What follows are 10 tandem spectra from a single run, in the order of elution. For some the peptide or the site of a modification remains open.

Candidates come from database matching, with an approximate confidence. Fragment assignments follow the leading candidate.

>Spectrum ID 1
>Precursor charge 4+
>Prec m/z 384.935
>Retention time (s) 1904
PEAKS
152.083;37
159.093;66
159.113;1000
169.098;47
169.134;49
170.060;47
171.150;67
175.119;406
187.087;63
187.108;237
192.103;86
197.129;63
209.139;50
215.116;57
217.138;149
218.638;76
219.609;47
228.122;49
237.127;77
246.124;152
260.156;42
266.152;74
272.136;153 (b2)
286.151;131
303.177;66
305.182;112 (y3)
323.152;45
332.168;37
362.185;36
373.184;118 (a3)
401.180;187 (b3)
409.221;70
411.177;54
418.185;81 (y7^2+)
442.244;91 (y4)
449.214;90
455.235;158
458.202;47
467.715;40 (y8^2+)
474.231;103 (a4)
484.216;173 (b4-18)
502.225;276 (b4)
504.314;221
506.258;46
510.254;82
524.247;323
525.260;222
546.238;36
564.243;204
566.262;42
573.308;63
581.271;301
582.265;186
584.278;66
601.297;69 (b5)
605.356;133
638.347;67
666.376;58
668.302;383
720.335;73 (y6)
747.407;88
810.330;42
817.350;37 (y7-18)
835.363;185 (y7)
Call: RDETVVDDYHGTK picked at isotope +2
Est. probability: 0.99
Elemental formula: C64H99N19O25 | Backbone bonds with an ion: 8 of 12 | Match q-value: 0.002

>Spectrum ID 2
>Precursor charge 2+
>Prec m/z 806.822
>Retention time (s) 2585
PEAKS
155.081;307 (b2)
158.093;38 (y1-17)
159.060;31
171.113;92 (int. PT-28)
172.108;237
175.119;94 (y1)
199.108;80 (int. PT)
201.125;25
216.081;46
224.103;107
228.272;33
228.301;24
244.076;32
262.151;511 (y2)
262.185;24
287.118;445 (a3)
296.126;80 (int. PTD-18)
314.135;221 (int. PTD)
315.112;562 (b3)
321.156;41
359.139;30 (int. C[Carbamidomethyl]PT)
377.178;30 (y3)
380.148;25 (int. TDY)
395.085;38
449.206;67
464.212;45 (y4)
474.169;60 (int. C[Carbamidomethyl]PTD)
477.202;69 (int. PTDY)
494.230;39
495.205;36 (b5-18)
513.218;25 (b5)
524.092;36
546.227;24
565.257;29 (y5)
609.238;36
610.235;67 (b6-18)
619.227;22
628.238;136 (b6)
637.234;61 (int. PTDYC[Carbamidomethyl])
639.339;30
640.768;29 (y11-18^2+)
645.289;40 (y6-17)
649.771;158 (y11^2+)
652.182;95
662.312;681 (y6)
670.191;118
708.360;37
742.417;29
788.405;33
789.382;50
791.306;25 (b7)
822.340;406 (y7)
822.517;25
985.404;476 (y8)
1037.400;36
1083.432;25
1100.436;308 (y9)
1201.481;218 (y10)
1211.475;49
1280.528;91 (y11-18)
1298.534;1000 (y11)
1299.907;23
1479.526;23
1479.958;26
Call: [Delta:H(2)C(2)]-AGC[Carbamidomethyl]PTDYC[Carbamidomethyl]PTSDSR
Est. probability: 0.90
Backbone bonds with an ion: 12 of 13 | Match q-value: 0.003

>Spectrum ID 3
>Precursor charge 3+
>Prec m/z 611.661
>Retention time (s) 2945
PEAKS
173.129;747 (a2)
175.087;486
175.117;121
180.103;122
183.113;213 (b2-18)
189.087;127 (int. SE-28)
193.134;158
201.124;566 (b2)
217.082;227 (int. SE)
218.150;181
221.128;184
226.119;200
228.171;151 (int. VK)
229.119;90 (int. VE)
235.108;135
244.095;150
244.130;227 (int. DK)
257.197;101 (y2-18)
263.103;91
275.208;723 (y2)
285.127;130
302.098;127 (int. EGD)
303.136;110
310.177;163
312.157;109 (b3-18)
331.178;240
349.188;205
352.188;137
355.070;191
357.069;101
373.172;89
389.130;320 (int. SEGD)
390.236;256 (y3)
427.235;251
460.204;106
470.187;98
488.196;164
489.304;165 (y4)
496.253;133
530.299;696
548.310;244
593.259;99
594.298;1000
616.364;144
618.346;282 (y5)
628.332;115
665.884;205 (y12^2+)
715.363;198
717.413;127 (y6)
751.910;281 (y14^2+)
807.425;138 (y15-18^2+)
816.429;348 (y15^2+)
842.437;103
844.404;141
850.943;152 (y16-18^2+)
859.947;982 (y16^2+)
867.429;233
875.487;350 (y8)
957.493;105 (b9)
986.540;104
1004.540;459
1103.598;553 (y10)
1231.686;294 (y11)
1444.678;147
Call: ISEGDVKVEGTVEVDKK picked at isotope +1
Est. probability: 0.99
Elemental formula: C78H134N20O30 | Backbone bonds with an ion: 12 of 16 | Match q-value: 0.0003

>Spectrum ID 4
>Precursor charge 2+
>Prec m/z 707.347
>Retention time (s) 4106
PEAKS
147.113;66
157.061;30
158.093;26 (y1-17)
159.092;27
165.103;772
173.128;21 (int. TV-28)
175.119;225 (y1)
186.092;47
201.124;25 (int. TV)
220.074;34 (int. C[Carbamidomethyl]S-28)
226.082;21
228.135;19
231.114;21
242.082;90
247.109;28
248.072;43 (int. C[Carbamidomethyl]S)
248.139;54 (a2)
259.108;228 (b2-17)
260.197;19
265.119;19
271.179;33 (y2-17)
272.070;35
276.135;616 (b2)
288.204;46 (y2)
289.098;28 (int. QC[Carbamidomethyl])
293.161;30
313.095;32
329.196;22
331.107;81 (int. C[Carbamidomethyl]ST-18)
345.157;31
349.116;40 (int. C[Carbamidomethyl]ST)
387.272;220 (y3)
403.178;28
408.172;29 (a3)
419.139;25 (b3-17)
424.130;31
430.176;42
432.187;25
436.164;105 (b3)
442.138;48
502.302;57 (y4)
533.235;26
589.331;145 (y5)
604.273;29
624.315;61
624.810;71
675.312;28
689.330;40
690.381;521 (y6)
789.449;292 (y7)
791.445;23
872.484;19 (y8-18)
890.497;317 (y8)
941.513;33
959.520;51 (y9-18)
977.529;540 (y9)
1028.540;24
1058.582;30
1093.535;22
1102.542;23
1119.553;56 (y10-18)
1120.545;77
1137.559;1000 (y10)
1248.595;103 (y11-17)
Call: FQC[Carbamidomethyl]STVTSDVLR picked at isotope +1
Est. probability: 0.99
Elemental formula: C59H97N17O21S | Backbone bonds with an ion: 10 of 11 | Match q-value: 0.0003

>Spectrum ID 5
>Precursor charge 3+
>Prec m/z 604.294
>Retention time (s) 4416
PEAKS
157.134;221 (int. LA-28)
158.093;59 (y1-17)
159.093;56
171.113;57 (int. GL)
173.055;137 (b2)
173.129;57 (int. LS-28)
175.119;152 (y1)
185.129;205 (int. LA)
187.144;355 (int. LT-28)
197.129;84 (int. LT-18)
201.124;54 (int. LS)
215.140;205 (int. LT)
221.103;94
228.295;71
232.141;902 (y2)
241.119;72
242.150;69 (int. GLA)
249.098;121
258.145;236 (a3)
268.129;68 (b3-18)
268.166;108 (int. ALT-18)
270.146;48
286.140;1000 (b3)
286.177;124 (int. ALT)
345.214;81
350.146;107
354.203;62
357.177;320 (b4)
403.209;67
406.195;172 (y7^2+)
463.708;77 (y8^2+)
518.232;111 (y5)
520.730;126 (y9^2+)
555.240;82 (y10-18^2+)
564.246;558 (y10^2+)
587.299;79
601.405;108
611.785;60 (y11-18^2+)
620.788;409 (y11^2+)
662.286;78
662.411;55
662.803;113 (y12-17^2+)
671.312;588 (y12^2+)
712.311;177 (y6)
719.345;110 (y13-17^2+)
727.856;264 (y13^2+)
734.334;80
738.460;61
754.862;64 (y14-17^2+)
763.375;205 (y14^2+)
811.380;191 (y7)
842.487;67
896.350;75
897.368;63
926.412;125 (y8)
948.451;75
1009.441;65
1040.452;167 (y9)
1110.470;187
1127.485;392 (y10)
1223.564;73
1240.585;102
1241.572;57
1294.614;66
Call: DGLALTLSNDVH[Carbamidomethyl]GNDGR
Est. probability: 0.70

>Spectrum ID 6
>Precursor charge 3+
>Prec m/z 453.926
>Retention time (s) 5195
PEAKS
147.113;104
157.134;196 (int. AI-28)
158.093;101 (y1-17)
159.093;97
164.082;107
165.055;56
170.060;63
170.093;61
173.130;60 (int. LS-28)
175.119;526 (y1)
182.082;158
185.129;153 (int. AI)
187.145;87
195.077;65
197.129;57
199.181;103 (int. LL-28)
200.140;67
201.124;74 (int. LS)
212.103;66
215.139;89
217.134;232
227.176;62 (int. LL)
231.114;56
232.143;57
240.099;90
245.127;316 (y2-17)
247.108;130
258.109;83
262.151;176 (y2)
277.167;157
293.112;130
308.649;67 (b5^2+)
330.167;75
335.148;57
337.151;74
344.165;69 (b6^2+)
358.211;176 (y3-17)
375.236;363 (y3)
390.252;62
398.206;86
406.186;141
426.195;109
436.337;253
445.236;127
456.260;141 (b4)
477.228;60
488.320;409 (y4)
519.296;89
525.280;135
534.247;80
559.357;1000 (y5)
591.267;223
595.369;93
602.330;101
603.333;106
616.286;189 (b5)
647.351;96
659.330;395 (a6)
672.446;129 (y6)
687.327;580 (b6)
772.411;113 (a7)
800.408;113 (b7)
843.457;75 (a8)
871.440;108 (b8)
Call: GRLEC[Carbamidomethyl]AIALLSR picked at isotope +1
Est. probability: 0.99
Elemental formula: C57H103N19O17S | Backbone bonds with an ion: 8 of 11 | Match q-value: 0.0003

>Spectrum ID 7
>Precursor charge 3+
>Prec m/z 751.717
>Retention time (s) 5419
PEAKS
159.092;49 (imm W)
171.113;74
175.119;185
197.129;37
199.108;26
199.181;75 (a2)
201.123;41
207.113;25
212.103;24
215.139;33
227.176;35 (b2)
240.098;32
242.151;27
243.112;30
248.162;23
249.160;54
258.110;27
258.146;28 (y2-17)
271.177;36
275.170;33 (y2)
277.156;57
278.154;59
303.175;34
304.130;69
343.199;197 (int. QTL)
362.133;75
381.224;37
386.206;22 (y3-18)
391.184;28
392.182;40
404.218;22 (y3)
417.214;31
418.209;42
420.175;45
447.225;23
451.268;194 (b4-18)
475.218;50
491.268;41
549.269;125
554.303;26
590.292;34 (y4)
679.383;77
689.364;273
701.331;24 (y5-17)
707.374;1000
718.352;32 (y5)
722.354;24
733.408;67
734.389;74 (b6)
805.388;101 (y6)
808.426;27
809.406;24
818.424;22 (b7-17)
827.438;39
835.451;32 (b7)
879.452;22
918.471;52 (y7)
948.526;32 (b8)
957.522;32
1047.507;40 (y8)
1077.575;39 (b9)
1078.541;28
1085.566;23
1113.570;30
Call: LLNQHQTLEQELSQWEQK picked at isotope +1
Est. probability: 0.99
Elemental formula: C98H154N28O33 | Backbone bonds with an ion: 12 of 17 | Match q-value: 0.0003

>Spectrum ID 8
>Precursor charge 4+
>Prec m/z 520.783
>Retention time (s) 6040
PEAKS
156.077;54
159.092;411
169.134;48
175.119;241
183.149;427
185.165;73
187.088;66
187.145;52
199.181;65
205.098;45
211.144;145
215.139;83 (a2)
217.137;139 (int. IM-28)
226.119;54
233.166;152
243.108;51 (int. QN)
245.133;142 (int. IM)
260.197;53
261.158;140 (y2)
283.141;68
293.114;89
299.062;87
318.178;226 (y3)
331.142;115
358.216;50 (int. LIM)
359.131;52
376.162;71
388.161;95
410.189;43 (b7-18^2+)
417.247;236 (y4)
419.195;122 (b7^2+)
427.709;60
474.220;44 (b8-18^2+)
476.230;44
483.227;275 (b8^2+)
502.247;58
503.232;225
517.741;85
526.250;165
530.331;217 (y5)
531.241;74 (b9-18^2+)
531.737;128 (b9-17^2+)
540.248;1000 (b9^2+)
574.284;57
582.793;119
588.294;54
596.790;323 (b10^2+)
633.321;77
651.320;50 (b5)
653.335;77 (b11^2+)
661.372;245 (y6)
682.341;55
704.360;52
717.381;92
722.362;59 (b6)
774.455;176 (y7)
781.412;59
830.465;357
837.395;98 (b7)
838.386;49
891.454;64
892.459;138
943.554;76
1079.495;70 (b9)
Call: ELRDHADQNILIMLVGNK picked at isotope +1
Est. probability: 0.99
Elemental formula: C89H151N27O28S | Backbone bonds with an ion: 12 of 17 | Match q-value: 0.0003

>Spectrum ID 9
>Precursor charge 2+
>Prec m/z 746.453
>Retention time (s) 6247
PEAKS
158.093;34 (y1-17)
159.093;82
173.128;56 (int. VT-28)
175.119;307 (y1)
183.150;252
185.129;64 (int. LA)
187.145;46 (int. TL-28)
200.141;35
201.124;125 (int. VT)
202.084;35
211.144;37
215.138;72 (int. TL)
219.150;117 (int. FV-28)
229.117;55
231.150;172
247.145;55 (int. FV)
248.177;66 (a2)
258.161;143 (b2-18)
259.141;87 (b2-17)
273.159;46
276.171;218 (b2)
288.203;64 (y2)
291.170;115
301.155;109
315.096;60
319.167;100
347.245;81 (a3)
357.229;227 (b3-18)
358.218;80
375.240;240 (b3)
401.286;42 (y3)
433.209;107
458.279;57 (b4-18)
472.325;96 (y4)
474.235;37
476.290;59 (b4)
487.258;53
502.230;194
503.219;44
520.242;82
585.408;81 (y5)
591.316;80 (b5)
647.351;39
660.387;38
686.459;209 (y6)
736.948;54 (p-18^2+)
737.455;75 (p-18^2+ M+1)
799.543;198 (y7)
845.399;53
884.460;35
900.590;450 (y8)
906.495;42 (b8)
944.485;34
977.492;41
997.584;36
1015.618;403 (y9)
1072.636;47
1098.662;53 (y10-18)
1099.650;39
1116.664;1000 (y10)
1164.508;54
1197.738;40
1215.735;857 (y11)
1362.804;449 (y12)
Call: KFVTDTLTLAILR picked at isotope +1
Est. probability: 0.99
Elemental formula: C69H119N17O19 | Backbone bonds with an ion: 12 of 12 | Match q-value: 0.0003

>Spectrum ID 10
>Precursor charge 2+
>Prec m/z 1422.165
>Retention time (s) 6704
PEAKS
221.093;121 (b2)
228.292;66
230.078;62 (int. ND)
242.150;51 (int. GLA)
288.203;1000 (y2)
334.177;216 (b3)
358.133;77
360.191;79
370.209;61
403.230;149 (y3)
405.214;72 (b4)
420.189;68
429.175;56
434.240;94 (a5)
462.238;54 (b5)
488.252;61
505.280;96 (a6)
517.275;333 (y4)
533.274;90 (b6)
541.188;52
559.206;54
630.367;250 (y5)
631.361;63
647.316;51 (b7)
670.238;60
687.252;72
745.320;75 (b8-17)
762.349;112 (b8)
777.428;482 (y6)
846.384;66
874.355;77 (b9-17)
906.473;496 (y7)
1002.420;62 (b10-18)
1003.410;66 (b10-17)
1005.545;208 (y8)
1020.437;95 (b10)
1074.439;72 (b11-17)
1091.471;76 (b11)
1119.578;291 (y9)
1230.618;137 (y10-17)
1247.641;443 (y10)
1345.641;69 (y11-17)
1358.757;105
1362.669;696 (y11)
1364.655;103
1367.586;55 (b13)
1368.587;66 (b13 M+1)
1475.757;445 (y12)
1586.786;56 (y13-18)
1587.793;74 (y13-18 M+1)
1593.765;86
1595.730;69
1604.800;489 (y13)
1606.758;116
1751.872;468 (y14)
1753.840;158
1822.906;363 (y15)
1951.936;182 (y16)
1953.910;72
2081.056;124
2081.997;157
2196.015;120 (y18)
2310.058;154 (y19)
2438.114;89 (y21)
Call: YGLAGANDEEAFEIDQNVEFLNDIR picked at isotope +1
Est. probability: 0.99
Elemental formula: C124H184N32O45 | Backbone bonds with an ion: 22 of 24 | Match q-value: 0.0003

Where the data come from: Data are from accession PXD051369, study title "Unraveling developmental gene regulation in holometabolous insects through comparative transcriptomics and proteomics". Source organism: Bombyx mori. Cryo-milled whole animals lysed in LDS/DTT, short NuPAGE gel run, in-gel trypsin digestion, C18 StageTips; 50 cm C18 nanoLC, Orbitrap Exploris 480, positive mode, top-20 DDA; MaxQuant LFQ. Recorded for this sample: material: whole animal; time: egg, freshly laid (white); stage: egg. Proteins were digested with trypsin. The measurements used Orbitrap Exploris 480 as the mass spectrometer and HCD for fragmentation.